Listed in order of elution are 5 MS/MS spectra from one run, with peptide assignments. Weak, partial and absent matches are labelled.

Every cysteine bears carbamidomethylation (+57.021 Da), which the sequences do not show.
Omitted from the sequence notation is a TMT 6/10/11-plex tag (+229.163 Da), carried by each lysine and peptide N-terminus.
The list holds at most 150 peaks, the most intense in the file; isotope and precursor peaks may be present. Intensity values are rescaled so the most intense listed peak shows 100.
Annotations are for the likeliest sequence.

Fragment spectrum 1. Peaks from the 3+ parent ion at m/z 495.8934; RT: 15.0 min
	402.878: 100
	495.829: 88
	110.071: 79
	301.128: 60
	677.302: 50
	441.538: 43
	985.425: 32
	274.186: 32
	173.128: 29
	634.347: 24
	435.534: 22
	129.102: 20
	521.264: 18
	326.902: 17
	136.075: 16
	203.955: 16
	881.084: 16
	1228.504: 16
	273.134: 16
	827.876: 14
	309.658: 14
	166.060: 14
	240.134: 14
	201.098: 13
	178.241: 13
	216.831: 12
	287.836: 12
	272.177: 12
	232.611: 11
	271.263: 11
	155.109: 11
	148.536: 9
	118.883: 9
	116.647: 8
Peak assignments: none made
Interpretation: no confident match

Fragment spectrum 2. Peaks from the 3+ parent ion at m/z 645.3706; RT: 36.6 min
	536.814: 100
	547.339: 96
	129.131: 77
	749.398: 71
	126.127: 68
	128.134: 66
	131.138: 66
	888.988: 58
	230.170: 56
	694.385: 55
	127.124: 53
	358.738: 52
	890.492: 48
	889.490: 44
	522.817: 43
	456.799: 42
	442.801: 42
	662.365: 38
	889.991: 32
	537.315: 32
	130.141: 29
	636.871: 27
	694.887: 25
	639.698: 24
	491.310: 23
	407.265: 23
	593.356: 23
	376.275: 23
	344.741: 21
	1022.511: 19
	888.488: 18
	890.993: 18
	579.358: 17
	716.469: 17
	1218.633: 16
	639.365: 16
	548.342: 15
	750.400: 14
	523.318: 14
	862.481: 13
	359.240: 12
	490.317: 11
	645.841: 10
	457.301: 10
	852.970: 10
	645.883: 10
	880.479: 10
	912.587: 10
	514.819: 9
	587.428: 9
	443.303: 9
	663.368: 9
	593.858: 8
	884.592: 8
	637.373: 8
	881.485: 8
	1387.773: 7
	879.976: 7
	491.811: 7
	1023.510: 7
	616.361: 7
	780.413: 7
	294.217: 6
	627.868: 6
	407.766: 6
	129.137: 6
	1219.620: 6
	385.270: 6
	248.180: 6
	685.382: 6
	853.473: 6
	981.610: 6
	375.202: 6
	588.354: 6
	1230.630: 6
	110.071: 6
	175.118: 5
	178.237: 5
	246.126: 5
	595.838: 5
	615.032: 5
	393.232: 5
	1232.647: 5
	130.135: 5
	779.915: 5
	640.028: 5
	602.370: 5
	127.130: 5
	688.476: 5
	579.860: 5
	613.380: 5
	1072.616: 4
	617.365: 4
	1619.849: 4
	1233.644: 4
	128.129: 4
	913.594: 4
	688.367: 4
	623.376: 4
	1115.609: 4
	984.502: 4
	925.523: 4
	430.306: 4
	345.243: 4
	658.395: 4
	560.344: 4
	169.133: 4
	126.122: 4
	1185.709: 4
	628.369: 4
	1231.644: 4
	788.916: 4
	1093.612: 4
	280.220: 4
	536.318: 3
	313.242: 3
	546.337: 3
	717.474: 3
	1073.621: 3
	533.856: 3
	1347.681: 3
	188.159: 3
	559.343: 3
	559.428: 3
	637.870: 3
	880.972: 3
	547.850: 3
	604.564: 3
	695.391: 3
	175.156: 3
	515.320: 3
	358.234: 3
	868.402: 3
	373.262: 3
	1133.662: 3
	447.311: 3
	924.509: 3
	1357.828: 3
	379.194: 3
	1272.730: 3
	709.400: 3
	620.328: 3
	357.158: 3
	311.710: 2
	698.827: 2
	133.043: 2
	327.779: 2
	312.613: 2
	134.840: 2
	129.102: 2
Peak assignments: none made
Interpretation: no peptide assigned

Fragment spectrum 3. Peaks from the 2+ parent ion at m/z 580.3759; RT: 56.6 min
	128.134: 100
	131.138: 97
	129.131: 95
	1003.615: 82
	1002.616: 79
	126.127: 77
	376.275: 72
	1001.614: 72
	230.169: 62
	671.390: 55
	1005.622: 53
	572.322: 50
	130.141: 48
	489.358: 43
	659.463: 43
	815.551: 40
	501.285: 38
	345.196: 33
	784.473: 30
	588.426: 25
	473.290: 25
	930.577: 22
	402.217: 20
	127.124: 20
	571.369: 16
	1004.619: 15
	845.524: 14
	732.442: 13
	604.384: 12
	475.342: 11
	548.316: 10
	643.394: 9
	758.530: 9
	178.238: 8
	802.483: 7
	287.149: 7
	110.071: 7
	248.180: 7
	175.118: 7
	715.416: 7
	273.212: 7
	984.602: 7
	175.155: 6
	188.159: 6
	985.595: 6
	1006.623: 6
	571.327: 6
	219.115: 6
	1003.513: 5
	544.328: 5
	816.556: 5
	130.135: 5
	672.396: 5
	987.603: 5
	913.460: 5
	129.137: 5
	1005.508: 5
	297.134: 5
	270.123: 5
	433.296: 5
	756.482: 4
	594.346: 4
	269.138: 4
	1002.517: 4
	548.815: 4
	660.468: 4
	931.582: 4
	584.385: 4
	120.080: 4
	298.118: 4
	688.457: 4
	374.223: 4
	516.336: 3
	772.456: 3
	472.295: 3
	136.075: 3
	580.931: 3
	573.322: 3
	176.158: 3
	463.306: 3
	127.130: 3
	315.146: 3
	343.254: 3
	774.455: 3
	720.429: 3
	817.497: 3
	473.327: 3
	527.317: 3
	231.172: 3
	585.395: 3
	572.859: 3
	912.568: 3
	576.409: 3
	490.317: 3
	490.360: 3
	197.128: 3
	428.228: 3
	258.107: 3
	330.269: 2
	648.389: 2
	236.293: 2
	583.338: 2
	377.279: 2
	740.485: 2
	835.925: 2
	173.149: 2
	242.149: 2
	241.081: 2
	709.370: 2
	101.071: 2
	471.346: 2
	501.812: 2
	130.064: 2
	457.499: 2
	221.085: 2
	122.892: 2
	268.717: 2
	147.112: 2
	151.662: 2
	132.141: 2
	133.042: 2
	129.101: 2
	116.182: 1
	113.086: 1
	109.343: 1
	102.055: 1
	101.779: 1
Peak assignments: none made
Interpretation: unassigned

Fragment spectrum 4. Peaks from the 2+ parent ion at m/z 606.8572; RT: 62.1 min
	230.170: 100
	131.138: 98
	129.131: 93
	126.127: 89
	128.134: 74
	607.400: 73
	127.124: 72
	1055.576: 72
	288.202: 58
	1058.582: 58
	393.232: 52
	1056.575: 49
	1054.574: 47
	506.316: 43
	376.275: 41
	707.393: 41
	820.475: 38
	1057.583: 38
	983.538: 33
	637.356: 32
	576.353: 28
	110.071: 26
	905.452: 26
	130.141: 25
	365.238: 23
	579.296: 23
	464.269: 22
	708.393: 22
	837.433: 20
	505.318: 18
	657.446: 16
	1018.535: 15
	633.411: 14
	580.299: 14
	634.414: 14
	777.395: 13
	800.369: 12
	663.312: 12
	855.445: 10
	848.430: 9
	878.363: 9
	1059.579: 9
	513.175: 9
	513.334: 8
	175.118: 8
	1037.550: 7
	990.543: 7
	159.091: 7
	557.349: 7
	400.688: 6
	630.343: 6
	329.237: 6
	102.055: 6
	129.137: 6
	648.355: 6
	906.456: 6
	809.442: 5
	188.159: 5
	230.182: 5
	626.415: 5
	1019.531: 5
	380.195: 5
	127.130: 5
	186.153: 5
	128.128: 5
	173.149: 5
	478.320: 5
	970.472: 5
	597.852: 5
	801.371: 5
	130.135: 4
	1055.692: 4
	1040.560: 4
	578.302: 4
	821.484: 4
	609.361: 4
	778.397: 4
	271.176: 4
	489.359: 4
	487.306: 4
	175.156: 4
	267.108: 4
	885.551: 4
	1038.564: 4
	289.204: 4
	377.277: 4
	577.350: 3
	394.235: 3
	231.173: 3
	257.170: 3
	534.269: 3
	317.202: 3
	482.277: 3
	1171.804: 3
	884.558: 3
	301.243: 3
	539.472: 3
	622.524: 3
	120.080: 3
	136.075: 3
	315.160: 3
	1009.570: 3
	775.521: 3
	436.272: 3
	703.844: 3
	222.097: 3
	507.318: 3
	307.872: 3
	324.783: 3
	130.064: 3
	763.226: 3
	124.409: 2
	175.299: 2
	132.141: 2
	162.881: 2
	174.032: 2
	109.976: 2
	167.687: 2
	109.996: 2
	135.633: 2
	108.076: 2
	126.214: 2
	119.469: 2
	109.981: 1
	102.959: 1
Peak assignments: none made
Interpretation: no peptide assigned

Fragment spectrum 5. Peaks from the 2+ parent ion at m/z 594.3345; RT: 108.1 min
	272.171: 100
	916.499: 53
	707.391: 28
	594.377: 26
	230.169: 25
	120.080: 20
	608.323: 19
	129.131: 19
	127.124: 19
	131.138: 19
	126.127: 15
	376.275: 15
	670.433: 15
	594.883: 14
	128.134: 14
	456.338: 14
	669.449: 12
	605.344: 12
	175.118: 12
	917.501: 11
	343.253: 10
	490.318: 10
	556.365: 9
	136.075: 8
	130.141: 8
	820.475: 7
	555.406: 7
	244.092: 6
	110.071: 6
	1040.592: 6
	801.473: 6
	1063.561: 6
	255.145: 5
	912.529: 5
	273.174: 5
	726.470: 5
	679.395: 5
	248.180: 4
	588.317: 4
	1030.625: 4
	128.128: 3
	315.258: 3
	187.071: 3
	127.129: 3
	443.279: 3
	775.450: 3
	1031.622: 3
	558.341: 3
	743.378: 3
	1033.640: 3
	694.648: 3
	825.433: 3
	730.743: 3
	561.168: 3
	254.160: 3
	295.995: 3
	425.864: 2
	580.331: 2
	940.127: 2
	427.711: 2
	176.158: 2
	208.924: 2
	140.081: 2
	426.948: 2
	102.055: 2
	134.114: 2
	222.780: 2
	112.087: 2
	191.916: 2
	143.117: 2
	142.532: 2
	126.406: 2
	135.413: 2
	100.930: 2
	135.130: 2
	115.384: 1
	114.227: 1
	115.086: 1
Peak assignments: R-NH3 immonium 112.087; tag reporter 126.127; tag reporter 127.124; tag reporter 127.129; tag reporter 128.128; tag reporter 128.134; tag reporter 129.131; tag reporter 130.141; tag reporter 131.138; y1 175.118; whole tag 230.169; y2-H2O 254.160; y2-NH3 255.145; y2 272.171; y2 isotope 273.174; a1 315.258; b1 343.253; b2 456.338; b3 555.406; b4 670.433; b5 801.473; b6 916.499; b6 isotope 917.501
Interpretation: LLVDMDPR, probability 0.90
PTMs: only the fixed ones
Chemical formula: C49[13C]4H91N12[15N]O15S
Explained intensity: 55%
Protein: L-fuconate dehydratase (ENOSF1, A0ABI7WES6)

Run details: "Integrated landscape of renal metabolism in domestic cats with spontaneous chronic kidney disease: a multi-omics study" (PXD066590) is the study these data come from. The sample comes from Felis catus. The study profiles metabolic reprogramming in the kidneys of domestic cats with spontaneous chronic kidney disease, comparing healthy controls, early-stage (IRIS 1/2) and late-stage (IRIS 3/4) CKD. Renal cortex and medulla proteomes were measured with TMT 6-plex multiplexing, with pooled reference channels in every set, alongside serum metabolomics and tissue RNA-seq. The sample: material: kidney cortex. Digestion: trypsin. The instrument in this experiment was Orbitrap Fusion Lumos.